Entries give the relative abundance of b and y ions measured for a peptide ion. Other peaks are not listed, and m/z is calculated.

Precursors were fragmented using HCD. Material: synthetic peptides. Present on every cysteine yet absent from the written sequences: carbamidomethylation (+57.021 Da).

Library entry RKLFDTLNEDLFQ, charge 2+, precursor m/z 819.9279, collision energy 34
147.08 75 y1
285.20 4 b2
294.14 59 y2
381.22 2 b6++
398.29 6 b3
407.23 1 y3
437.76 3 b7++
494.78 8 b8++
559.30 10 b9++
616.82 100 b10++
660.38 32 b5
673.36 9 b11++
746.89 2 b12++
761.43 8 b6
874.51 20 b7
988.56 12 b8
1117.60 10 b9
1232.63 96 b10
1345.71 30 b11
1492.78 13 b12

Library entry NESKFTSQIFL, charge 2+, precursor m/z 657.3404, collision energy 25
132.10 5 y1
244.09 20 b2
279.17 100 y2
331.12 3 b3
392.25 4 y3
397.69 1 b7++
459.22 3 b4
461.72 26 b8++
518.26 17 b9++
520.31 1 y4
591.79 3 b10++
606.29 5 b5
607.34 1 y5
707.34 7 b6
794.37 3 b7
855.46 1 y7
922.43 51 b8
1035.51 57 b9
1070.59 10 y9
1182.58 4 b10

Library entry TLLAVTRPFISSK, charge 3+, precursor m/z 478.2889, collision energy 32
147.11 11 y1
215.14 30 b2
234.14 12 y2
321.18 13 y3
328.22 3 b3
399.26 1 b4
417.75 1 y7++
434.26 2 y4
468.27 6 y8++
517.80 22 y9++
553.32 53 y10++
581.33 1 y5
609.86 100 y11++
666.41 5 y12++
678.38 6 y6
834.48 2 y7
935.53 7 y8
1034.60 7 y9
1105.64 4 y10

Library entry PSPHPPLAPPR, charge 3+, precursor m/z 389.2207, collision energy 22
175.12 4 y1
185.09 13 b2
185.12 2 y3++
210.11 1 b4++
258.63 3 b5++
272.17 2 y2
307.16 1 b6++
325.70 8 y6++
363.70 5 b7++
369.22 11 y3
374.23 100 y7++
399.22 6 b8++
419.20 27 b4
440.26 9 y4
442.76 17 y8++
491.29 31 y9++
516.26 2 b5
534.80 22 y10++
553.35 4 y5
650.40 12 y6
747.45 16 y7

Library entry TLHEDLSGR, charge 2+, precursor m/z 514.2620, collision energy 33
175.12 1 y1
215.14 2 b2
232.14 1 y2
319.17 2 y3
352.20 9 b3
398.70 1 b7++
407.20 100 y7++
432.26 8 y4
463.74 6 y8++
481.24 1 b4
547.28 13 y5
596.27 1 b5
676.33 25 y6
709.35 1 b6
813.38 14 y7
853.41 1 b8
926.47 1 y8

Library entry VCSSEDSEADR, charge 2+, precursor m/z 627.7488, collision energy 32
175.12 8 y1
260.11 23 b2
361.18 6 y3
577.26 16 y5
578.21 10 y10++
692.28 22 y6
821.33 13 y7
908.36 29 y8
995.39 100 y9
1155.42 6 y10

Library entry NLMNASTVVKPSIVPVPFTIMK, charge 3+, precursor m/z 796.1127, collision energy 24
147.11 1 y1
228.13 64 b2
278.15 3 y2
359.17 30 b3
368.71 3 y6++
391.24 1 y3
466.77 20 y8++
473.22 7 b4
492.29 2 y4
516.30 7 y9++
529.79 1 b10++
544.25 18 b5
578.31 1 b11++
631.29 4 b6
664.89 12 y12++
678.37 4 b13++
727.91 4 b14++
728.93 17 y13++
732.33 1 b7
736.41 35 y6
776.43 1 b15++
778.47 7 y14++
828.00 7 y15++
831.40 4 b8
835.47 3 y7
878.53 14 y16++
922.04 41 y17++
930.47 9 b9
932.53 97 y8
957.56 30 y18++
1014.58 77 y19++
1031.60 11 y9
1058.57 2 b10
1080.10 100 y20++
1136.64 1 y21++
1144.68 2 y10
1231.71 2 y11
1242.65 2 b12
1328.76 24 y12
1355.74 5 b13
1454.80 6 b14
1456.86 3 y13
1555.93 2 y14

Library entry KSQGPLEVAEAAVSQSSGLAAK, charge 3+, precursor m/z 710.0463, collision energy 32
147.11 11 y1
216.13 2 b2
218.15 13 y2
289.19 17 y3
344.19 3 b3
370.70 5 b7++
381.21 2 y8++
401.21 3 b4
402.27 4 y4
420.23 12 b8++
424.73 2 y9++
455.75 13 b9++
459.29 9 y5
498.27 2 b5
520.27 29 b10++
546.32 20 y6
555.79 30 b11++
591.31 12 b12++
611.35 5 b6
633.36 42 y7
640.85 2 b13++
684.36 6 b14++
740.39 25 b7
761.42 24 y8
791.91 1 b16++
839.46 26 b8
848.45 100 y9
864.46 2 y18++
910.50 17 b9
947.52 38 y10
1000.52 3 y21++
1018.55 20 y11
1039.54 18 b10
1089.59 9 y12
1110.58 11 b11
1181.62 26 b12
1218.63 4 y13
1280.68 6 b13